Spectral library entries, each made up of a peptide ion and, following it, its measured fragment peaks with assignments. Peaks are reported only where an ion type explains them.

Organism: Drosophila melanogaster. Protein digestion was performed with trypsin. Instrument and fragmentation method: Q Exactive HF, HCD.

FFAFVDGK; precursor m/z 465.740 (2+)
72.081;3 (immonium V)
120.081;100 (immonium F)
129.103;4 (y1-18)
147.113;3 (y1)
186.125;2 (y2-18)
191.118;6 (internal-FA-28)
204.135;17 (y2)
219.113;9 (internal-FA)
267.149;42 (a2)
295.145;11 (b2)
301.152;3 (y3-18)
318.181;2 (internal-AFV)
319.161;20 (y3)
366.183;5 (b3)
400.217;2 (y4-18)
418.232;9 (y4)
433.210;2 (internal-AFVD)
565.300;12 (y5)
636.335;36 (y6)
783.411;6 (y7)
Posterior probability: 99%